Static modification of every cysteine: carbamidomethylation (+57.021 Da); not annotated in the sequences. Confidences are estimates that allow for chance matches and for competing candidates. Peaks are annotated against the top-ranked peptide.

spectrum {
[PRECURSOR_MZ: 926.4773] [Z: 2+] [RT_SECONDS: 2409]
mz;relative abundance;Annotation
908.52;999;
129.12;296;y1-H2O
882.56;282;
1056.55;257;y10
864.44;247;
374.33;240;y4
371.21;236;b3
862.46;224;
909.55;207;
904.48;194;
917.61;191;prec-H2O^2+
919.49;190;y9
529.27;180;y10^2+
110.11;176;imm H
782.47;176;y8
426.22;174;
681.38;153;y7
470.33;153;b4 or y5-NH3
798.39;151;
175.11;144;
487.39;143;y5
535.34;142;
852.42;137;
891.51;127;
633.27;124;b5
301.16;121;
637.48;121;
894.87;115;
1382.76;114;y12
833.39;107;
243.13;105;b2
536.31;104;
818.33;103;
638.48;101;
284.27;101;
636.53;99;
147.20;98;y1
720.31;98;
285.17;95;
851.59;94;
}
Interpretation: [Delta:H(2)C(2)]-TDKVYYHHTGHIGGIK
Certainty: good, 85%
Alternatives: other - speculative, 15%
Mods: an acetaldehyde adduct on the N-terminus
Explained intensity: 40%
Cleavages seen: 11 of 15
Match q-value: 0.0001
Observed mass: 1850.940 Da
Order not shown by the fragments: T1-D2, G10-H11, G13-I15

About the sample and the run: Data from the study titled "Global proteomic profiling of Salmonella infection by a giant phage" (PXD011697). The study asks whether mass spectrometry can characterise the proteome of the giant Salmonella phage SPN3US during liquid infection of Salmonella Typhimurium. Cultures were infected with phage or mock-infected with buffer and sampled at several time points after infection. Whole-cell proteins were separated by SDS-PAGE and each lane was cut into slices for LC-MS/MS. Recorded for this sample: organism: Salmonella enterica serovar Typhimurium; material: cells; medium: M9CA medium with glucose. Cleaved with trypsin. Spectrometer: Orbitrap Fusion Lumos. Low-resolution MS/MS; allow 0.5 m/z on fragment masses.